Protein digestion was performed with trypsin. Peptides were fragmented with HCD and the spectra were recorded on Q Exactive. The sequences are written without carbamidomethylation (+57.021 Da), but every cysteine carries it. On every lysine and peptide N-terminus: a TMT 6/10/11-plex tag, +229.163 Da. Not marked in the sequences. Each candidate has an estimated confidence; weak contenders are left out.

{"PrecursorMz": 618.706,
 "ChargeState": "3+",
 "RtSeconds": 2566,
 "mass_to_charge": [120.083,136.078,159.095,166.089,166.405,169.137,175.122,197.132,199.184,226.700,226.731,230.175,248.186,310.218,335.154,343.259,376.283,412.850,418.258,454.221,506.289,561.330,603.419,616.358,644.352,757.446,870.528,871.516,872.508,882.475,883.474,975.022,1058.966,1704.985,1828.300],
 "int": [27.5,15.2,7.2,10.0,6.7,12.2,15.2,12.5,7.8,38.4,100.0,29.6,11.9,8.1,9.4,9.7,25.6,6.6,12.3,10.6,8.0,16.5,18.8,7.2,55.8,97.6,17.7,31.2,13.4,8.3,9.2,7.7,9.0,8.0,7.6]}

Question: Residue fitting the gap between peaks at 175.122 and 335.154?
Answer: A residue mass of 160.031, that of cysteine (C) with carbamidomethylation, matches the observed gap of 160.032.

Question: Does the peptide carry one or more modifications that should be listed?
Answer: No.

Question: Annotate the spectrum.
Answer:
175.122 → y1
335.154 → y2
561.330 → y4
871.516 → y7
418.258 → b2
644.352 → b4
757.446 → b5
870.528 → b6
616.358 → a4
310.218 → PVL internal
230.175 → tag ion
872.508 → y7 13C

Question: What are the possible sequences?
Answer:
- TSPELLLNPVLICR (0.99)

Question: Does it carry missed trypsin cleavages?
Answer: There are none.

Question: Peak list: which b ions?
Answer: b2, b4, b5 and b6.

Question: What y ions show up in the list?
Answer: y1, y2, y4 and y7.

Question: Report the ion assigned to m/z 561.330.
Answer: The m/z 561.330 peak is y4, meaning the last 4 residues (LICR), charge 1+.